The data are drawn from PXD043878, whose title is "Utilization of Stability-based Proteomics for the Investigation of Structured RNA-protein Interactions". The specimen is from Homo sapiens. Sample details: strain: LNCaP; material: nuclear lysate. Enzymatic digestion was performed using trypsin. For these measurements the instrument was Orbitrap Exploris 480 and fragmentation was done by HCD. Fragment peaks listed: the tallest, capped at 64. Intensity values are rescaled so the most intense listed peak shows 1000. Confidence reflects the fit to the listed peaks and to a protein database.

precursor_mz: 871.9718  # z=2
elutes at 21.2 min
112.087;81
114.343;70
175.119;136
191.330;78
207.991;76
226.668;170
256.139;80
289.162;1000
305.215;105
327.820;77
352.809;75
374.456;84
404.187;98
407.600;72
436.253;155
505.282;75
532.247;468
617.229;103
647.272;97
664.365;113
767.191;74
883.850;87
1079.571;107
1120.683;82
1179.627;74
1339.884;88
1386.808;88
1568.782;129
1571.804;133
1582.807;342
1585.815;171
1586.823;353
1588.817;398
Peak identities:
- 175.119: y1 +R
- 289.162: y3 +GG
- 404.187: y4 +D
- 532.247: y5 +Q
- 647.272: y6 +D
- 1079.571: y7 +K(+304.21)
- 436.253: b1 +(+304.21)-M
- 664.365: b3 +VE
- 112.087: imm R-NH3
- 305.215: intact tag
Suggested sequence: (+304.21)-MVEK(+304.21)DQDGGR
ID confidence: firm, 99%
Chemical formula: C60[13C]14H125N17[15N]4O24S
Calculated mass: 1741.9278 Da
Precursor error: +0.7 ppm
Bond coverage: 7 of 9
Species: Homo sapiens
Residues whose order the peaks leave open: V2-E3